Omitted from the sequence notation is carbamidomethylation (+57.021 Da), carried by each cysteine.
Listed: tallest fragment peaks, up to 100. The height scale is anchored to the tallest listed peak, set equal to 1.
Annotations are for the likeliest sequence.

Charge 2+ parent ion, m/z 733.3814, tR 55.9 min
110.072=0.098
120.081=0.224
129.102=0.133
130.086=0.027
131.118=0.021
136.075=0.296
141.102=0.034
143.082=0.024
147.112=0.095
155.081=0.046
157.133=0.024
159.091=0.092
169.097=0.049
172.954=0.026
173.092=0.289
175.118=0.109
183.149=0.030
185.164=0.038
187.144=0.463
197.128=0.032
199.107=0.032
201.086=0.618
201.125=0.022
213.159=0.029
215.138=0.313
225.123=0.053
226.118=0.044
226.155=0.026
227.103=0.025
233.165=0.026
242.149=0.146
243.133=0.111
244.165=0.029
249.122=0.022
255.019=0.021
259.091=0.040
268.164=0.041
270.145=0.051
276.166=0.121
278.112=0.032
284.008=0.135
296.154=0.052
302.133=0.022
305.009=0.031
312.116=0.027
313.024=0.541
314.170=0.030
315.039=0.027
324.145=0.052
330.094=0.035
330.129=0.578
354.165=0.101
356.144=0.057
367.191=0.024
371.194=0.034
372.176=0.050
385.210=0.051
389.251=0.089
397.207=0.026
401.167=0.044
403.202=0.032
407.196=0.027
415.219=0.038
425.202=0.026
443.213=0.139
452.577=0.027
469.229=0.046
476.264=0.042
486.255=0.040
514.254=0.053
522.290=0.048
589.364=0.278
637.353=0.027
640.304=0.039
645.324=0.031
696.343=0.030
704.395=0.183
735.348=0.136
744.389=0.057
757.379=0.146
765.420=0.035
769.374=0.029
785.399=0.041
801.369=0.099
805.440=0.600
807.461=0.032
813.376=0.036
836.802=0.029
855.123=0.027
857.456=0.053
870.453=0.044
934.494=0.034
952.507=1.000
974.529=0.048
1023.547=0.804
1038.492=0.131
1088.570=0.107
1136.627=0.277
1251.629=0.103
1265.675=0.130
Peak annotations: 175.118 (y1 +R), 276.166 (y2 +T), 389.251 (y3 +I), 589.364 (y5 +SL), 704.395 (y6 +D), 805.440 (y7 +T), 952.507 (y8 +F), 1023.547 (y9 +A), 1136.627 (y10 +L), 1265.675 (y11 +E), 201.086 (b2 +AE), 330.129 (b3 +E), 443.213 (b4 +L), 514.254 (b5 +A), 934.494 (y8-H2O), 312.116 (b3-H2O), 425.202 (b4-H2O), 173.092 (a2), 302.133 (a3), 415.219 (a4), 486.255 (a5), 187.144 (internal IT-CO), 197.128 (internal IT-H2O), 201.125 (internal SL), 215.138 (internal IT), 225.123 (internal EL-H2O), 243.133 (internal EL), 249.122 (internal FT), 259.091 (internal EE), 314.170 (internal ELA), 354.165 (internal EEL-H2O), 372.176 (internal EEL), 120.081 (immonium F)
Peptide call: AEELAFTDSLITR (99%)
Monoisotopic mass: 1464.7460 Da
Error: +1.5 ppm
Matched intensity: 63%
Organism: Homo sapiens
Residues the ladder does not order: A1-E2, S9-L10

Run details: The sample was taken from Homo sapiens. Note that fragmentation was by HCD.